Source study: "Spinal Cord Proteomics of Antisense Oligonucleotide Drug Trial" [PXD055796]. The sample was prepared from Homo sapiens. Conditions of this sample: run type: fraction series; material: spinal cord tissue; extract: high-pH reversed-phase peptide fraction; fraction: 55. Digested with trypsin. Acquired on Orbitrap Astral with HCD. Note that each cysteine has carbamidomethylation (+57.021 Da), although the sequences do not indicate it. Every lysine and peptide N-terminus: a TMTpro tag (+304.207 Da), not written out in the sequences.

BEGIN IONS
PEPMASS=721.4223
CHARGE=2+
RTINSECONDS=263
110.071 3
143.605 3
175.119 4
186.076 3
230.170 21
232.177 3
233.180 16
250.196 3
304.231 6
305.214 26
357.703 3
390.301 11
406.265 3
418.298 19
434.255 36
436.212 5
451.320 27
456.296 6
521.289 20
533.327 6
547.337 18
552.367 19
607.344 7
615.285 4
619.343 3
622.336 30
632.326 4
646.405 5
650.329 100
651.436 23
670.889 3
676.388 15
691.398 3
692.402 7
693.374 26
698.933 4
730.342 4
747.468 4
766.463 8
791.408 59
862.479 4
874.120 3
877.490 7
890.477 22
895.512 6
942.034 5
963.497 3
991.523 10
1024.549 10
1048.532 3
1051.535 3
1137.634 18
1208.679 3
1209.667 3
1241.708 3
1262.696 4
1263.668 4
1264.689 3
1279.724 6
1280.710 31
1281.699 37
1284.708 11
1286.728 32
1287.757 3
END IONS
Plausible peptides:
  LEEDVTK (confidence 0.99)
PTMs: only the fixed ones
Calculated mass: 1440.8321 Da
Error: -1.4 ppm
Bond coverage: 6 of 6
From protein: N-acyl-phosphatidylethanolamine-hydrolyzing phospholipase D (NAPEPLD, Q6IQ20)
Position in protein: 50-56
Residues the ladder does not order: none
What each peak is: 305.214 -> whole tag, 390.301 -> a(1), 418.298 -> b(1), 451.320 -> y(1), 547.337 -> b(2), 552.367 -> y(2), 651.436 -> y(3), 676.388 -> b(3), 766.463 -> y(4), 791.408 -> b(4), 862.479 -> a(5), 877.490 -> y(5)-H2O, 890.477 -> b(5), 895.512 -> y(5), 991.523 -> b(6), 1024.549 -> y(6)